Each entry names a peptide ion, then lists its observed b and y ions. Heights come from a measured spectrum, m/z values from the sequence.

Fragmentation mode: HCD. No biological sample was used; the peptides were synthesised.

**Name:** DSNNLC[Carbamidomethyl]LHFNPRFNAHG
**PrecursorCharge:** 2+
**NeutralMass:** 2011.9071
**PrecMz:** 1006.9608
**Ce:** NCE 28
> 213.098 39 [y2]
> 284.135 13 [y3]
> 431.152 24 [b4]
> 544.236 33 [b5]
> 598.789 11 [y10 2+]
> 655.331 9 [y11 2+]
> 704.267 15 [b6]
> 735.346 48 [y12 2+]
> 791.888 17 [y13 2+]
> 798.401 91 [y7]
> 817.351 9 [b7]
> 848.910 22 [y14 2+]
> 900.915 24 [b15 2+]
> 905.931 17 [y15 2+]
> 912.443 65 [y8]
> 949.447 100 [y16 2+]
> 954.410 35 [b8]
> 969.445 85 [b16 2+]
> 1059.512 59 [y9]
> 1101.478 30 [b9]
> 1196.571 87 [y10]
> 1215.521 28 [b10]
> 1309.655 17 [y11]
> 1469.686 9 [y12]
//

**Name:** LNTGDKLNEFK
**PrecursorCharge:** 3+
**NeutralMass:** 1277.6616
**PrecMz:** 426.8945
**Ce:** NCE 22
> 147.113 3 [y1]
> 228.134 17 [b2]
> 294.181 10 [y2]
> 329.182 2 [b3]
> 389.727 2 [y6 2+]
> 447.240 3 [y7 2+]
> 475.751 20 [y8 2+]
> 526.275 100 [y9 2+]
> 537.267 4 [y4]
> 583.296 74 [y10 2+]
> 650.351 3 [y5]
> 950.494 1 [y8]
//

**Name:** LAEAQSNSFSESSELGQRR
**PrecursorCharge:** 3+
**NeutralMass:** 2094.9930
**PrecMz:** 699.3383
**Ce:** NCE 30
> 175.119 6 [y1]
> 185.128 39 [b2]
> 314.171 15 [b3]
> 385.208 6 [b4]
> 466.749 3 [y8 2+]
> 574.786 11 [y10 2+]
> 648.321 11 [y11 2+]
> 691.837 16 [y12 2+]
> 748.858 27 [y13 2+]
> 792.374 100 [y14 2+]
> 856.403 60 [y15 2+]
> 891.922 82 [y16 2+]
> 948.442 11 [b9]
> 956.443 79 [y17 2+]
> 991.962 31 [y18 2+]
//

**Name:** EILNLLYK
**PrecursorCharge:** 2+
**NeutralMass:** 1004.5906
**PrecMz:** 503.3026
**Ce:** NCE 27
> 147.113 25 [y1]
> 243.134 21 [b2]
> 310.176 85 [y2]
> 356.218 1 [b3]
> 382.239 21 [y6 2+]
> 423.260 46 [y3]
> 470.261 2 [b4]
> 536.344 40 [y4]
> 583.345 4 [b5]
> 650.387 75 [y5]
> 763.471 100 [y6]
> 876.555 3 [y7]
//

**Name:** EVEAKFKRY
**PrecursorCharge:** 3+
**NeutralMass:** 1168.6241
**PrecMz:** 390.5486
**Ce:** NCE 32
> 182.081 14 [y1]
> 229.118 4 [b2]
> 307.176 5 [y4 2+]
> 338.182 15 [y2]
> 371.224 27 [y5 2+]
> 406.742 37 [y6 2+]
> 466.277 38 [y3]
> 471.264 24 [y7 2+]
> 494.782 1 [b8 2+]
> 520.798 6 [y8 2+]
> 613.346 100 [y4]
> 741.441 18 [y5]
> 812.478 6 [y6]
> 941.520 1 [y7]
//